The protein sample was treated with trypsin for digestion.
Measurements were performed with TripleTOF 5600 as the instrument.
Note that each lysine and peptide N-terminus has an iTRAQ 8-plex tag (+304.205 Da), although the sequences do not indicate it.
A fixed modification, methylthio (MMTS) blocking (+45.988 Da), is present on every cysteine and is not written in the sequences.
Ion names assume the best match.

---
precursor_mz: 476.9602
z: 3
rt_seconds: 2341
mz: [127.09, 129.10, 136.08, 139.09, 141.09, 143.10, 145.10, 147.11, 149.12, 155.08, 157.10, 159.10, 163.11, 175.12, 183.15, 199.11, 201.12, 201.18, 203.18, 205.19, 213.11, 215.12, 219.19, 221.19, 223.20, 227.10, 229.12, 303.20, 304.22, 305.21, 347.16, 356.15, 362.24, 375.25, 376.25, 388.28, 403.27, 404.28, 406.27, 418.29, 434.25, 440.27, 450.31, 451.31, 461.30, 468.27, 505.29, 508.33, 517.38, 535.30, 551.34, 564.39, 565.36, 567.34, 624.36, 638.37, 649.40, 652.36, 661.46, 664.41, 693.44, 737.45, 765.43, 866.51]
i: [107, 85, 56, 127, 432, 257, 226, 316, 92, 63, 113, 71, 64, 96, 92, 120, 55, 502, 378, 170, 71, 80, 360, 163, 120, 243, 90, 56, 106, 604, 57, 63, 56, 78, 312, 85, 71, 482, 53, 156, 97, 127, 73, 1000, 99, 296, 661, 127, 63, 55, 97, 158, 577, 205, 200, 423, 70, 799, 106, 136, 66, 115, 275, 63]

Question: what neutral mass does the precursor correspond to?
Neutral mass = 3 × (m/z − 1.00728) = 1427.859 Da.

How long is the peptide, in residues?
A total of 8 residues.

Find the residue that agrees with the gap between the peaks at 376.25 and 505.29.
Between the peaks lies a gap of 129.04, matching glutamate (E), for which the residue mass is 129.04.

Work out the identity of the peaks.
{"y1 +K": 451.31, "y2 +G": 508.33, "y3 +G": 565.36, "b1 +A": 376.25, "b2 +E": 505.29, "b3 +F": 652.36, "b4 +I": 765.43, "a3": 624.36, "a4": 737.45, "whole tag": 305.21}

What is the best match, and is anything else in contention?
AEFIVGGK 0.99

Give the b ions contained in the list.
b1, b2, b3 and b4.

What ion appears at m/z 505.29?
The annotation at m/z 505.29 is b2, which stands for the first 2 residues (AE), charge 1+.

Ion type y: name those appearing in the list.
y1, y2 and y3.

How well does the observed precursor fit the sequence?
The expected m/z is 476.9605, making the error -0.7 ppm.